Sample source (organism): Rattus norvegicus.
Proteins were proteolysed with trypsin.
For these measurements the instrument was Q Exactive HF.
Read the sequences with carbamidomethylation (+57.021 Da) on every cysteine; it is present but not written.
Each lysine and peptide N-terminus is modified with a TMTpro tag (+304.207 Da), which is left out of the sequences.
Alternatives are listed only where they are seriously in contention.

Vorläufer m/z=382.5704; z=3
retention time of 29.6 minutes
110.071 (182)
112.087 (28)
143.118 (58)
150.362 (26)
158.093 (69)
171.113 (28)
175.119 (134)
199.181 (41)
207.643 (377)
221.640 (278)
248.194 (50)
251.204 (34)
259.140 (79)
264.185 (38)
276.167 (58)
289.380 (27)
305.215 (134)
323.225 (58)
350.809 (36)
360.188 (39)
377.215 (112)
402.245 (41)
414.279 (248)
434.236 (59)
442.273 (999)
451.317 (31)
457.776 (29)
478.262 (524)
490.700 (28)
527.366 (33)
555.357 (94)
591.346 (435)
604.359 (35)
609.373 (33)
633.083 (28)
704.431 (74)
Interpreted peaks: 175.119 y1 | 276.167 y2 | 377.215 y3 | 478.262 y4 | 591.346 y5 | 704.431 y6 | 442.273 b1 | 221.640 b1++ | 555.357 b2 | 158.093 y1-NH3 | 259.140 y2-NH3 | 360.188 y3-NH3 | 414.279 a1 | 527.366 a2 | 110.071 immonium H | 112.087 immonium R-NH3 | 305.215 intact tag
Shortlist:
1) HIITTTR (99%)
Mods: only the fixed ones | Theoretical neutral mass: 1144.6889 Da | Precursor mass error: +0.4 ppm | Matched intensity: 77% | Protein match: 3'(2'),5'-bisphosphate nucleotidase 1 (Bpnt1, Q9Z1N4) | Organism: Rattus norvegicus | Precursor neutral mass: 1144.689 Da